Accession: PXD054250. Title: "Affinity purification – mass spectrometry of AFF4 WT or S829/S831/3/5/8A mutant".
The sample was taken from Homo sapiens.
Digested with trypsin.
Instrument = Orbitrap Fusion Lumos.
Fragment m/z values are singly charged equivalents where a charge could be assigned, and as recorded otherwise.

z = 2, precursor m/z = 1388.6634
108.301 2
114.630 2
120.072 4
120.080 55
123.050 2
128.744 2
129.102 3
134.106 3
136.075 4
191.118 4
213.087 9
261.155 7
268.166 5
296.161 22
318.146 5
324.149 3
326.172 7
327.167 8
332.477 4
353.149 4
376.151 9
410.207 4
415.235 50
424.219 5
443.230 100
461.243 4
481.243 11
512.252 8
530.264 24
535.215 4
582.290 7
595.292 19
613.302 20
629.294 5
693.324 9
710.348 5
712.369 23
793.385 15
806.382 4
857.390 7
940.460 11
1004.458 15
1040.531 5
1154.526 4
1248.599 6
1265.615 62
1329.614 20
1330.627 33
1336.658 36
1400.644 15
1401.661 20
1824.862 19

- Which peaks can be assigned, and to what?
  261.155 -> y2, 424.219 -> y3, 481.243 -> y4, 582.290 -> y5, 710.348 -> y6, 857.390 -> y7, 1004.458 -> y8, 1329.614 -> y11, 1400.644 -> y12, 296.161 -> b3, 443.230 -> b4, 530.264 -> b5, 129.102 -> y1-H2O, 693.324 -> y6-NH3, 793.385 -> y7-CH4SO, 940.460 -> y8-CH4SO, 1265.615 -> y11-CH4SO, 1336.658 -> y12-CH4SO, 512.252 -> b5-H2O, 613.302 -> b6-H2O, 712.369 -> b7-H2O, 268.166 -> a3, 415.235 -> a4, 213.087 -> internal PD, 326.172 -> internal PEV, 376.151 -> internal PDY, 120.080 -> immonium F, 136.075 -> immonium Y

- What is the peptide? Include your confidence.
  * [Gln->pyro-Glu]-QLAFSTVGTPDYIAPEVFM[Oxidation]QTGYNK [99%]

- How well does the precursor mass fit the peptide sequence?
  A theoretical m/z of 1388.6624 puts the error at +0.7 ppm.

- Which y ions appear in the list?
  y2, y3, y4, y5, y6, y7, y8, y11 and y12.

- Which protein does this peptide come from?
  Serine/threonine-protein kinase 38 (STK38, Q15208), residues 277 to 301.